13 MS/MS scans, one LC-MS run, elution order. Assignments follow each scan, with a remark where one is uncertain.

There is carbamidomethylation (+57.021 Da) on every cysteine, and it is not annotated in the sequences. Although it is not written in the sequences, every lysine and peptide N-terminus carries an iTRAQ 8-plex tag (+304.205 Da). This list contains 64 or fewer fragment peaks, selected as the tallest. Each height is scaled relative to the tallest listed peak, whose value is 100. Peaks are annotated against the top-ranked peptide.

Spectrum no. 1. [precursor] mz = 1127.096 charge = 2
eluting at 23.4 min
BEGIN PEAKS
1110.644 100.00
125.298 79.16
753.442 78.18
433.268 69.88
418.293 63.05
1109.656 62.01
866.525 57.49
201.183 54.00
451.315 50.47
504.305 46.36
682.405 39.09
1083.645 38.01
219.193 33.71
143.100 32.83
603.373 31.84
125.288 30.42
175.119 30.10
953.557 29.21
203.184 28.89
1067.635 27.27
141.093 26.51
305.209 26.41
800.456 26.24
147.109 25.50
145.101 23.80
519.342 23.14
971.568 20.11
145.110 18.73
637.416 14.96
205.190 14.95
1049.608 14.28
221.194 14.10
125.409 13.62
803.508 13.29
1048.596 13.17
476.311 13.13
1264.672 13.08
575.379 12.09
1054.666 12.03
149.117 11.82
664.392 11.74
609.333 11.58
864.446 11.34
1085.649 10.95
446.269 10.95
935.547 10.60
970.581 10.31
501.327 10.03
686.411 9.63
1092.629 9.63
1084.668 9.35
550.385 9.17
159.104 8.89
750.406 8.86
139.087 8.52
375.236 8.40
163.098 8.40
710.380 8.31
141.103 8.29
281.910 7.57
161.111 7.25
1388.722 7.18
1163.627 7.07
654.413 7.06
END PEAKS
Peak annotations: y1 at 451.32; y2 at 550.39; y3 at 637.42; y6 at 1048.60; y7 at 1163.63; y9 at 1388.72; b1 at 433.27; b2 at 504.31; b3 at 603.37; b4 at 750.41; b5 at 864.45; b4-CH4SO at 686.41; b5-CH4SO at 800.46; a2 at 476.31; a3 at 575.38; intact tag at 305.21; y6 iso1 at 1049.61
Assignment: QAVM[Oxidation]NPQN[Deamidated]TFYSVK at M+1 (85%)
Modifications: oxidation on M4 and deamidation on N8
Bond coverage: 10 of 13
Order taken from the database: P6-Q7, T9-Y11

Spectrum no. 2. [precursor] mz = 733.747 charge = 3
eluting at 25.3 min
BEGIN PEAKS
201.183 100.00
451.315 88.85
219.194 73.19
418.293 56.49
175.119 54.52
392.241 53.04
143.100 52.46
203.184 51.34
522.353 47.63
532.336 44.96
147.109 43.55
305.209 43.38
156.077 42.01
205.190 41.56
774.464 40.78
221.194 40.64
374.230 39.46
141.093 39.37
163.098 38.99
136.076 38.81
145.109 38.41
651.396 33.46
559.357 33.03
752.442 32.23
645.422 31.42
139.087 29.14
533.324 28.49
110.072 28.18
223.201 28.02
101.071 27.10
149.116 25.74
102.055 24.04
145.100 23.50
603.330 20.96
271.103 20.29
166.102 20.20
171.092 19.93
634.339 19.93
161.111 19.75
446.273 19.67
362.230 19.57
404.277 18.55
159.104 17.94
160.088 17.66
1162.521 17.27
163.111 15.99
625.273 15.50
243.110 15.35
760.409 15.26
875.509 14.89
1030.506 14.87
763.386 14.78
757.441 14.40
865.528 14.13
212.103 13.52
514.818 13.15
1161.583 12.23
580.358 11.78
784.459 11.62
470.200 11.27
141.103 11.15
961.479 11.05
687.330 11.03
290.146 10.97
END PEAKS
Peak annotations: y1 at 451.32; y2 at 522.35; y3 at 651.40; y4 at 752.44; y5 at 865.53; b1 at 418.29; b2 at 532.34; b3 at 645.42; b4 at 774.46; b5 at 875.51; b4-NH3 at 757.44; imm Q at 101.07; imm E at 102.06; intact tag at 305.21
Assignment: LNLETSNQQLTEAK at M+2 (95%)
Modifications: only the fixed ones
Bond coverage: 10 of 13
Order taken from the database: S6-Q9

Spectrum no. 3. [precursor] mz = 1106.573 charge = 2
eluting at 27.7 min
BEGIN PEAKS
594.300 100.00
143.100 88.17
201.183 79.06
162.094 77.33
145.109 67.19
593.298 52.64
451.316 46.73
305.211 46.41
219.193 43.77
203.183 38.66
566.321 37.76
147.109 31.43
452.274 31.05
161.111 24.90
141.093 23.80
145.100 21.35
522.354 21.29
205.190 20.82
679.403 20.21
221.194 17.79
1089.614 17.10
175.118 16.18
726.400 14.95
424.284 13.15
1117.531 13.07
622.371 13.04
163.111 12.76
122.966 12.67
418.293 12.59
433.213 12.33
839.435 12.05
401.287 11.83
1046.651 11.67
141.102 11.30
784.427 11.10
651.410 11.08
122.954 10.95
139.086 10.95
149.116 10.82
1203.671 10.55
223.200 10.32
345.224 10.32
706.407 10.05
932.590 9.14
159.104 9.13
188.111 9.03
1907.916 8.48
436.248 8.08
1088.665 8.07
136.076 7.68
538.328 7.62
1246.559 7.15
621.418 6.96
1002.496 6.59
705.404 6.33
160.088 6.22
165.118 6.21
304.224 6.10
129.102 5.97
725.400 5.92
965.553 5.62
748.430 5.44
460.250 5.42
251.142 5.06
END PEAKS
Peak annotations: y1 at 451.32; y2 at 522.35; y3 at 621.42; y6 at 965.55; b1 at 452.27; b2 at 566.32; b3 at 679.40; b4 at 839.44; b5 at 1002.50; b6 at 1117.53; b7 at 1246.56; a1 at 424.28; a2 at 538.33; a3 at 651.41; imm Y at 136.08; intact tag at 305.21
Assignment: FNLCYDESQEVAK at M+1 (90%)
Modifications: only the fixed ones
Bond coverage: 10 of 12
Order taken from the database: S8-E10

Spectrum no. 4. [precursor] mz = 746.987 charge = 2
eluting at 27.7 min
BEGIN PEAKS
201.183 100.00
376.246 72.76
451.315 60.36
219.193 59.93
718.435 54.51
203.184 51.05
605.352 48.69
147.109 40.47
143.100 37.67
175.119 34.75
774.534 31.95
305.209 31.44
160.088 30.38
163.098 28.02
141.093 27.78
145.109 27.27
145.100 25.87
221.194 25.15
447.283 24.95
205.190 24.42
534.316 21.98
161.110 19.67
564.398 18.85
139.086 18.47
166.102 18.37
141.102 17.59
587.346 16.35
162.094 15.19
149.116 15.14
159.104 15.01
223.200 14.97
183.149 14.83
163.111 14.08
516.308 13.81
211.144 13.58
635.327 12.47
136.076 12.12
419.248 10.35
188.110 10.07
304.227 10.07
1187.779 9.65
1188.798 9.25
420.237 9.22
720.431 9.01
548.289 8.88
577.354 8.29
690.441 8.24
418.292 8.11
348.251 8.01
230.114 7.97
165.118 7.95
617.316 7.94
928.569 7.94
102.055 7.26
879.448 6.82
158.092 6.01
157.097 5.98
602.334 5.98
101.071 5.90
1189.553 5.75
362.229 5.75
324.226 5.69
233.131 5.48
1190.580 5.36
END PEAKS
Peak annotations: y1 at 451.32; y2 at 564.40; y4 at 774.53; b1 at 376.25; b2 at 447.28; b3 at 534.32; b4 at 605.35; b5 at 718.44; b7 at 928.57; b3-H2O at 516.31; b4-H2O at 587.35; a1 at 348.25; a4 at 577.35; a5 at 690.44; int(ASA) at 230.11; int(LPI) at 324.23; intact tag at 305.21
Assignment: AASALPILK at M+1 (99%)
Modifications: only the fixed ones
Bond coverage: 7 of 8
Order taken from the database: P6-I7

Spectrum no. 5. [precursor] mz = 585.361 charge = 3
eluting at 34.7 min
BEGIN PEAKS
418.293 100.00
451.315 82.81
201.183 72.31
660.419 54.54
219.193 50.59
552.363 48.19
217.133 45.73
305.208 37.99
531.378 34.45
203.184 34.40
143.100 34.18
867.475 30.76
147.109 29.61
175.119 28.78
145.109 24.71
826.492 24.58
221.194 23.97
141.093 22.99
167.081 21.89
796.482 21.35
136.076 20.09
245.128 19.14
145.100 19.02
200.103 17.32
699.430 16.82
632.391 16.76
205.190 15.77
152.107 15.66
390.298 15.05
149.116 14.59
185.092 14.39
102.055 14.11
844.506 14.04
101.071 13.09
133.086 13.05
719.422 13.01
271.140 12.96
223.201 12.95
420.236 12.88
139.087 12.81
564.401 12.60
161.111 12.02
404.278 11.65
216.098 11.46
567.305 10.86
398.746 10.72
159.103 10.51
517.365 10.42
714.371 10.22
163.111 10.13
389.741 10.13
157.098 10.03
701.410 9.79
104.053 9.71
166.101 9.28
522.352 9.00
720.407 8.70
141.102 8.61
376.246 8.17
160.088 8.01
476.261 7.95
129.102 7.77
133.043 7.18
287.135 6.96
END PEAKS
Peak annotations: y1 at 451.32; y2 at 552.36; y3 at 699.43; y4 at 796.48; y4^2 at 398.75; b1 at 418.29; b2 at 531.38; b3 at 660.42; b5 at 844.51; y4-H2O^2 at 389.74; b5-H2O at 826.49; a1 at 390.30; imm E at 102.06; intact tag at 305.21
Assignment: IIEPSLPFTK at M+1 (99%)
Modifications: only the fixed ones
Bond coverage: 8 of 9
Order taken from the database: P4-S5

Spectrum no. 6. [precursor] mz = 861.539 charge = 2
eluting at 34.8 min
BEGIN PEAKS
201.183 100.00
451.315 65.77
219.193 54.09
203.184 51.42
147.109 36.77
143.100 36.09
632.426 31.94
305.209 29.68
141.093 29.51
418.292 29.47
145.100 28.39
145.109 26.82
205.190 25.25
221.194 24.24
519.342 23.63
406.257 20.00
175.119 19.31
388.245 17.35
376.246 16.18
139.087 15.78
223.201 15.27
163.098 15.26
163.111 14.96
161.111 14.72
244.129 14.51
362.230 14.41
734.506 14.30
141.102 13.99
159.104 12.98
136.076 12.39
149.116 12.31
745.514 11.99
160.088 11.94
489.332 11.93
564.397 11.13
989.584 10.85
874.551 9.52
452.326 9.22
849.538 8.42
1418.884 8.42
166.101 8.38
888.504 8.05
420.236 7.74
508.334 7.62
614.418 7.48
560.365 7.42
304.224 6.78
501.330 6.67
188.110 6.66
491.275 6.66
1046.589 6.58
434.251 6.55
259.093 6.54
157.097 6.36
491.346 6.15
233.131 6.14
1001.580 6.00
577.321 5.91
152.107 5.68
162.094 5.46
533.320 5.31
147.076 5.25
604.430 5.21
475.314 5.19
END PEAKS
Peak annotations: y1 at 451.32; b1 at 418.29; b2 at 489.33; b3 at 560.37; b6 at 888.50; b7 at 1001.58; intact tag at 305.21
Assignment: LAAVDNIVAVK at M+1 (65%); ITLLAGPSGVGK at M+1 (15%)
More than one sequence is compatible with the scan.

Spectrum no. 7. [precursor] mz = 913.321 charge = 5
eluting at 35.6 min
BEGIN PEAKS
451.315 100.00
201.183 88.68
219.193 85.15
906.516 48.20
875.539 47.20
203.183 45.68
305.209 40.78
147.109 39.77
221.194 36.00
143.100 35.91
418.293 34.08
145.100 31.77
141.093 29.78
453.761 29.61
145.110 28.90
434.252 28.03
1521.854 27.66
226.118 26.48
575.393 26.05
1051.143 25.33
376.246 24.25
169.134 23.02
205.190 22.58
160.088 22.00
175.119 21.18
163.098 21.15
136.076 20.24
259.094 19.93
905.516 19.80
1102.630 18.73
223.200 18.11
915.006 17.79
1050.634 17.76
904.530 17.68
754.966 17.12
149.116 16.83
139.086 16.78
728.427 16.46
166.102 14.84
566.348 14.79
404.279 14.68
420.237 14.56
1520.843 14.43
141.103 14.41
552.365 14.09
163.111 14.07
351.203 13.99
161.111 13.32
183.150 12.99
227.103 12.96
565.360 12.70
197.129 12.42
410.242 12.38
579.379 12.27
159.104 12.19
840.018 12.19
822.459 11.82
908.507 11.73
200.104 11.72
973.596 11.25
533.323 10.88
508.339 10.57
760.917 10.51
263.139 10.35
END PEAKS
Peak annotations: y1 at 451.32; y2 at 552.37; y5 at 906.52; y5^2 at 453.76; y7 at 1102.63; b1 at 418.29; b5^2 at 575.39; b8^2 at 754.97; b10^2 at 840.02; b11^2 at 875.54; b13^2 at 973.60; b15-H2O^2 at 1050.63; intact tag at 305.21; b15-H2O^2 iso1 at 1051.14
Assignment: IVSIKPFN[Deamidated]GIAPVATVSSASTPQPIAQSSPVPEQTK at M+2 (90%)
Modifications: deamidation on N8
Bond coverage: 10 of 35
Order taken from the database: V2-K5, P6-N8, G9-I10, P12-V13, A14-S29, P30-V31, P32-Q34

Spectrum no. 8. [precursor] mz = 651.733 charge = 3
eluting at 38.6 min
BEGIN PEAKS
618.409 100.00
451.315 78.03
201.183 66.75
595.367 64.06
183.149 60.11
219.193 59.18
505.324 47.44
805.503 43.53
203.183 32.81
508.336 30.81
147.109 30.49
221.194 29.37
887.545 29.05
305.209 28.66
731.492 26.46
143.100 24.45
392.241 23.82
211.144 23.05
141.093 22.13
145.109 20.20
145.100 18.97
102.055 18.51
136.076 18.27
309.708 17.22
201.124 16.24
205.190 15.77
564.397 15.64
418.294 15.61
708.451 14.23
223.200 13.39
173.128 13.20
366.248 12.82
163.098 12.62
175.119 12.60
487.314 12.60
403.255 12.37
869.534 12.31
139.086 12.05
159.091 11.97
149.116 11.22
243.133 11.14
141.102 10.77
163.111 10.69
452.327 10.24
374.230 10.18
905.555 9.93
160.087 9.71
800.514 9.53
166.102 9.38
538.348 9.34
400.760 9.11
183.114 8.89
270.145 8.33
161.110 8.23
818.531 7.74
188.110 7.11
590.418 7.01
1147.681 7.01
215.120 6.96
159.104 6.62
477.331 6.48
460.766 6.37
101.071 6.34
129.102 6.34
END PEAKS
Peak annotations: y1 at 451.32; y2 at 508.34; y3 at 595.37; y4 at 708.45; y5 at 805.50; y5^2 at 403.26; b1 at 392.24; b2 at 505.32; b3 at 618.41; b4 at 731.49; b5 at 818.53; b6 at 905.56; b8 at 1147.68; b2-H2O at 487.31; b5-H2O at 800.51; b6-H2O at 887.55; a2 at 477.33; a3 at 590.42; imm E at 102.06; intact tag at 305.21
Assignment: SILISSLEPLSGK at M+1 (99%)
Modifications: only the fixed ones
Bond coverage: 11 of 12
Order taken from the database: L7-E8

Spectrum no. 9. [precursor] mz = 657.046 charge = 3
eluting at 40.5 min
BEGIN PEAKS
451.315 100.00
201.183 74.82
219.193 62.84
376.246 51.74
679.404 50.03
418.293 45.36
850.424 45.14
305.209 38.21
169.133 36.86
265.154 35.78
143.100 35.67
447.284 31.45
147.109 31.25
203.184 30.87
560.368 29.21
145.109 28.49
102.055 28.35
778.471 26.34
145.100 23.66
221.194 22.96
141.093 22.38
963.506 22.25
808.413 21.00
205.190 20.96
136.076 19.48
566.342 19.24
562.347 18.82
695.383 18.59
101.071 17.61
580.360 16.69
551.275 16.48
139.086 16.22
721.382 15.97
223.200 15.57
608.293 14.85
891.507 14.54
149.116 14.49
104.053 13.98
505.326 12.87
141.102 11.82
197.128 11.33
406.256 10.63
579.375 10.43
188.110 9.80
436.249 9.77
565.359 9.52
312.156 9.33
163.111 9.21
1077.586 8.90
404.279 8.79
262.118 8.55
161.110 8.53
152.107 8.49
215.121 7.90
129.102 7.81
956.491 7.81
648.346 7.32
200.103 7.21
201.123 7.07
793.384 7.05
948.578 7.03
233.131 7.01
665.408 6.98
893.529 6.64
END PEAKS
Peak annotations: y1 at 451.32; y2 at 580.36; y3 at 695.38; y5 at 891.51; b1 at 418.29; b2 at 565.36; b3 at 679.40; b4 at 778.47; b6 at 948.58; y2-H2O at 562.35; int(PVD) at 312.16; imm E at 102.06; intact tag at 305.21
Assignment: IFNVLGEPVDEK at M+1 (99%)
Modifications: only the fixed ones
Bond coverage: 9 of 11
Order taken from the database: L5-G6, P8-V9

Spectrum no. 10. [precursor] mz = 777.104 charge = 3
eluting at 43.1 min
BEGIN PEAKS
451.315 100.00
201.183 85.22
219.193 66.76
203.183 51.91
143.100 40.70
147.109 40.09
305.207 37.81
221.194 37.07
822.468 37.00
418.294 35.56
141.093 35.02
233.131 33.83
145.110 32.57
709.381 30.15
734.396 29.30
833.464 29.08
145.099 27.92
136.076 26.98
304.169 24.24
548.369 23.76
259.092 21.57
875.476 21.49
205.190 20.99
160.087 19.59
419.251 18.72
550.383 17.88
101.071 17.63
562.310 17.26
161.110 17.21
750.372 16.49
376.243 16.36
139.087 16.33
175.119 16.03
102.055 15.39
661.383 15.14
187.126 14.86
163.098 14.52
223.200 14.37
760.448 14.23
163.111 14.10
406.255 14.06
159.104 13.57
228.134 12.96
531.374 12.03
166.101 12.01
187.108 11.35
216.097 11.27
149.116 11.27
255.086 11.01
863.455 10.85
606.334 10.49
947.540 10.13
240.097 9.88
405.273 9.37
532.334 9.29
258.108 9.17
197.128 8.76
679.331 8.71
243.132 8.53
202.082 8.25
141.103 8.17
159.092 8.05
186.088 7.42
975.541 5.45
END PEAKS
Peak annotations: y1 at 451.32; b1 at 406.26; b3 at 606.33; b4 at 734.40; b5 at 833.46; imm Q at 101.07; imm E at 102.06; intact tag at 305.21
Assignment: TAEQVIEQLCANLTK at M+3 (25%)

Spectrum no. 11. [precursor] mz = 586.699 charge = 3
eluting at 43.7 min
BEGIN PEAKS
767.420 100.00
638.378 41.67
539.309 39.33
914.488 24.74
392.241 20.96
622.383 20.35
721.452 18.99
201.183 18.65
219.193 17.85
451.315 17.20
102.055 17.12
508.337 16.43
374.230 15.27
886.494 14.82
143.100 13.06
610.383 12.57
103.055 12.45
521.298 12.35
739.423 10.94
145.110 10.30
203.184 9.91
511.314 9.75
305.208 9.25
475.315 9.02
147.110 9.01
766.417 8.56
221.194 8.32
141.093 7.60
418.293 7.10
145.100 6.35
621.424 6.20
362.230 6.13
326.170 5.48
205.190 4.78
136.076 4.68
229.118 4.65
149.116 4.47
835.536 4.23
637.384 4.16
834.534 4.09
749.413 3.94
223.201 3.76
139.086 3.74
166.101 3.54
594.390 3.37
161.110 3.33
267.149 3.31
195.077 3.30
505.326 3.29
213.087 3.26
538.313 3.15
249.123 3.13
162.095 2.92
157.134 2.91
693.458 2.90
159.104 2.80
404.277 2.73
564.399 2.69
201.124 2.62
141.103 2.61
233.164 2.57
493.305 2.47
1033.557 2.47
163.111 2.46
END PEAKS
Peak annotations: y1 at 451.32; y2 at 508.34; y3 at 621.42; b1 at 362.23; b2 at 475.32; b3 at 622.38; b4 at 721.45; b5 at 834.53; a3 at 594.39; a4 at 693.46; imm E at 102.06; intact tag at 305.21; b5 iso1 at 835.54
Assignment: GLFVLETAIGK at M+2 (99%)
Modifications: only the fixed ones
Bond coverage: 8 of 10
Order taken from the database: E6-A8

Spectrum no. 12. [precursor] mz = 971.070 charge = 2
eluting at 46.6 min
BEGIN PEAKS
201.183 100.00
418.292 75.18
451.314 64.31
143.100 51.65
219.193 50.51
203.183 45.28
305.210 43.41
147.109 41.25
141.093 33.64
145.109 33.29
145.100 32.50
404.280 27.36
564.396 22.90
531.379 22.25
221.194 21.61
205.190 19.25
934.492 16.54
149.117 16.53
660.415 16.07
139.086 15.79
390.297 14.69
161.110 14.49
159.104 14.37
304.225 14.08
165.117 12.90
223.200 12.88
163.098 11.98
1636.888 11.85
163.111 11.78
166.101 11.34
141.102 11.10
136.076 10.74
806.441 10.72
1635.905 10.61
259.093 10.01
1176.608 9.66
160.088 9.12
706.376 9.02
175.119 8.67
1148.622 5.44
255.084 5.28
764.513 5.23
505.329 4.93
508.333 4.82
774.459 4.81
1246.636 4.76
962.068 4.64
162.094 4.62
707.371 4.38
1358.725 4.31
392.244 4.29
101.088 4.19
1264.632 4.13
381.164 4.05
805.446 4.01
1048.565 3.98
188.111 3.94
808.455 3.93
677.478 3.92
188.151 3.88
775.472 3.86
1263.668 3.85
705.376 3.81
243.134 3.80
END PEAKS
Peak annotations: y1 at 451.31; y2 at 564.40; y3 at 677.48; y4 at 764.51; y9^2 at 705.38; b1 at 418.29; b2 at 531.38; b3 at 660.42; b4 at 774.46; b5 at 934.49; b7 at 1176.61; y8-NH3 at 1263.67; b9-H2O at 1358.73; a1 at 390.30; a7 at 1148.62; intact tag at 305.21
Assignment: ILENCLESLLK at M+1 (99%)
Modifications: only the fixed ones
Bond coverage: 9 of 10
Order taken from the database: L6-E7

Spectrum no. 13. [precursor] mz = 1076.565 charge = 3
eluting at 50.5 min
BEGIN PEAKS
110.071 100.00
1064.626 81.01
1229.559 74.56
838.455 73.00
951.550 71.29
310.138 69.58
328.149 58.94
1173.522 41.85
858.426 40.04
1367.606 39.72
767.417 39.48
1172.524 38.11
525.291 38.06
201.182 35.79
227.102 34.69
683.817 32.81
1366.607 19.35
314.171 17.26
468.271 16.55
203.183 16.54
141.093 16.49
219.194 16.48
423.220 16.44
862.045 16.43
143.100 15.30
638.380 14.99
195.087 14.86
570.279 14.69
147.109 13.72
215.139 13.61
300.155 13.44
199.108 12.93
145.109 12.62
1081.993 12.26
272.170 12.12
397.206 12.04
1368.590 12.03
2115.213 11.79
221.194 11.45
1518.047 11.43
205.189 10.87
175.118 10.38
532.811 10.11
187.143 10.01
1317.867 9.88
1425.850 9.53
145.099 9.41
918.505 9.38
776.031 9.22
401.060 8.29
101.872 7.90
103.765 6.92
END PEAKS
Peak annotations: y1 at 175.12; y2 at 272.17; y7 at 858.43; y10 at 1172.52; y11 at 1229.56; y12 at 1366.61; y12^2 at 683.82; b1 at 468.27; b2 at 525.29; b3 at 638.38; b4 at 767.42; b5 at 838.46; b6 at 951.55; b7 at 1064.63; int(TI-CO) at 187.14; int(HG) at 195.09; int(PE-CO) at 199.11; int(TI) at 215.14; int(PE) at 227.10; int(GIE) at 300.16; int(PET-H2O) at 310.14; int(IEA) at 314.17; int(PET) at 328.15; imm H at 110.07; y10 iso1 at 1173.52; y12 iso1 at 1367.61
Assignment: YGIEAILPETIELIHGPGCPVCVMPR at M+2 (99%)
Modifications: only the fixed ones
Bond coverage: 13 of 25
Order taken from the database: P8-I14, P17-C19, P20-M24

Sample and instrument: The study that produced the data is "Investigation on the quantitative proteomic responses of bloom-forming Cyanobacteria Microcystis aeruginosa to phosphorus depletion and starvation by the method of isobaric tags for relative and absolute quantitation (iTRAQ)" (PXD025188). Sample: Microcystis aeruginosa. Sample conditions: strain: FACHB-905; material: cells; medium: BG-11 with varied phosphorus; time: 7 days; mixed conditions: phosphorus 5.4 mg/L (2 replicates), 0.054 mg/L (3 replicates), 0 mg/L (3 replicates); fraction: SCX fraction 5. Digestion: trypsin. Fragmentation was carried out by HCD, with Q Exactive HF as the instrument.